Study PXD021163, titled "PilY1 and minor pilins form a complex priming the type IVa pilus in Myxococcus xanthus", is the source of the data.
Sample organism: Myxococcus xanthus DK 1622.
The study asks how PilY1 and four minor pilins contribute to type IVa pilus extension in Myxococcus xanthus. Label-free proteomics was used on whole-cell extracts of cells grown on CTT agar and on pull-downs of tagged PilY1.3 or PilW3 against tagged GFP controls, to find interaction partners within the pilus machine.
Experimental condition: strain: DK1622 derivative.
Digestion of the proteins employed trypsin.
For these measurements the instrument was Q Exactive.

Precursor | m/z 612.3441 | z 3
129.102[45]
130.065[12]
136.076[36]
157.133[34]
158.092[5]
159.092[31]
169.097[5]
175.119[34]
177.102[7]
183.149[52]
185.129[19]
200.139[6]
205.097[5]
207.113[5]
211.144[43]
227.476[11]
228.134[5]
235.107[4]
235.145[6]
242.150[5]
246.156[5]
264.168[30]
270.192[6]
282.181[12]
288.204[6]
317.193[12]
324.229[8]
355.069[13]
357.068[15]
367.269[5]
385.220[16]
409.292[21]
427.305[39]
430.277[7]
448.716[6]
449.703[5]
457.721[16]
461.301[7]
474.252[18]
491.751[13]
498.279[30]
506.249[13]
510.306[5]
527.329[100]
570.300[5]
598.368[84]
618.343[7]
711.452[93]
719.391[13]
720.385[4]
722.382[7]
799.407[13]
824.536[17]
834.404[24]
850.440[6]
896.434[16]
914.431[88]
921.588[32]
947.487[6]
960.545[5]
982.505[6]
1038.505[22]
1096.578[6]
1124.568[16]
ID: IRDGQTAGDPLLAPLAAR
Confidence: confident, 99%
Mods: none; Monoisotopic mass: 1834.0061 Da; Mass error: +2.4 ppm; Bond coverage: 13 of 17; Protein match: Lipoprotein (MXAN_6381, Q1CYL8); Observed mass: 1834.010 Da
Peaks accounted for:
129.102[45] "unassigned"
130.065[12] "unassigned"
136.076[36] "unassigned"
157.133[34] "internal LA-CO"
158.092[5] "y1-NH3"
159.092[31] "unassigned"
169.097[5] "internal AP"
175.119[34] "y1"
177.102[7] "unassigned"
183.149[52] "internal PL-CO"
185.129[19] "internal LA"
200.139[6] "unassigned"
205.097[5] "unassigned"
207.113[5] "unassigned"
211.144[43] "internal PL"
227.476[11] "unassigned"
228.134[5] "unassigned"
235.107[4] "unassigned"
235.145[6] "unassigned"
242.150[5] "unassigned"
246.156[5] "y2"
264.168[30] "y5²⁺"
270.192[6] "b2"
282.181[12] "internal LAP"
288.204[6] "unassigned"
317.193[12] "y3"
324.229[8] "internal PLL"
355.069[13] "unassigned"
357.068[15] "unassigned"
367.269[5] "unassigned"
385.220[16] "b3"
409.292[21] "unassigned"
427.305[39] "unassigned"
430.277[7] "y4"
448.716[6] "b9-H2O²⁺"
449.703[5] "unassigned"
457.721[16] "b9²⁺"
461.301[7] "y9²⁺"
474.252[18] "unassigned"
491.751[13] "unassigned"
498.279[30] "unassigned"
506.249[13] "b10²⁺"
510.306[5] "y5-NH3"
527.329[100] "y5"
570.300[5] "b5"
598.368[84] "y6"
618.343[7] "unassigned"
711.452[93] "y7"
719.391[13] "unassigned"
720.385[4] "unassigned"
722.382[7] "unassigned"
799.407[13] "b8"
824.536[17] "y8"
834.404[24] "unassigned"
850.440[6] "unassigned"
896.434[16] "unassigned"
914.431[88] "b9"
921.588[32] "y9"
947.487[6] "unassigned"
960.545[5] "unassigned"
982.505[6] "unassigned"
1038.505[22] "unassigned"
1096.578[6] "a11"
1124.568[16] "b11"